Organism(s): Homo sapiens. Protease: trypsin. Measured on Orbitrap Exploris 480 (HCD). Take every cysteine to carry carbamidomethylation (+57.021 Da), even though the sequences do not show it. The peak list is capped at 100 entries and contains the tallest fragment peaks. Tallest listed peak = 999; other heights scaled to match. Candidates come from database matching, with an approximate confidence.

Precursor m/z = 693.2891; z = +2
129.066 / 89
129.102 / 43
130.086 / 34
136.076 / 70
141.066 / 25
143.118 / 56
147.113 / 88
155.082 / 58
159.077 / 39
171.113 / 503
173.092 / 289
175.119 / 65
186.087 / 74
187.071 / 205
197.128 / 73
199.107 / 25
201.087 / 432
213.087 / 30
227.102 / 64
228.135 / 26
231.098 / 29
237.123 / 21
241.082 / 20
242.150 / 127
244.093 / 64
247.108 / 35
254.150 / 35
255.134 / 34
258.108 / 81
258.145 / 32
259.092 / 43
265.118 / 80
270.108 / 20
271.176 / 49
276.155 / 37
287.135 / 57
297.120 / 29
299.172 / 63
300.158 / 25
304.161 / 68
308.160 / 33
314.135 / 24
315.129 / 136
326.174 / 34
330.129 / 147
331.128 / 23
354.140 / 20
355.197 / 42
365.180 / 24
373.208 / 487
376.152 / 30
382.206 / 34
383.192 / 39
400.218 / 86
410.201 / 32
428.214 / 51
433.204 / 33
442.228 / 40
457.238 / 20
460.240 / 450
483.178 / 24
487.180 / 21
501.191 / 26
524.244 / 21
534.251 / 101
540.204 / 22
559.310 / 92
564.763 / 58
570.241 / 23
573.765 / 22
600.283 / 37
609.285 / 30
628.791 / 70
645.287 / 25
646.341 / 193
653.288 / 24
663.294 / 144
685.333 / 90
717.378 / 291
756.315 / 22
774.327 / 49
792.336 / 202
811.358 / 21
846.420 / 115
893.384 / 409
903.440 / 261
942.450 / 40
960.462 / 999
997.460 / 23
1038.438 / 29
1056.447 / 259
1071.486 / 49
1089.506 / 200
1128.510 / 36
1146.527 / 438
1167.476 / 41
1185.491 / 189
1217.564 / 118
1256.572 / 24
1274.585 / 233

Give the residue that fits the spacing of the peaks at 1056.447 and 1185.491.
The gap comes to 129.044. The residue that fits is glutamate (E), residue mass 129.043.

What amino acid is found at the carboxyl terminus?
Arginine, written R.

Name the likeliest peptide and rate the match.
  AEEYTEETEER (99%)

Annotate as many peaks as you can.
136.076 (imm Y); 173.092 (a2+); 175.119 (y1+); 201.087 (b2+); 287.135 (y2-NH3+); 304.161 (y2+); 330.129 (b3+); 433.204 (y3+); 534.251 (y4+); 645.287 (y5-H2O+); 663.294 (y5+); 774.327 (y6-H2O+); 792.336 (y6+); 893.384 (y7+); 1038.438 (y8-H2O+); 1056.447 (y8+); 1167.476 (y9-H2O+); 1185.491 (y9+)

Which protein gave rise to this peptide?
Thyroid hormone receptor-associated protein 3 (THRAP3, Q9Y2W1), residues 792 to 802.

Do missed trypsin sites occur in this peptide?
Missed cleavages: none.

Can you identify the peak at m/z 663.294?
m/z 663.294 = y5+; the last 5 residues (ETEER), charge 1+.

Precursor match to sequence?
A theoretical m/z of 693.2888 puts the error at +0.4 ppm.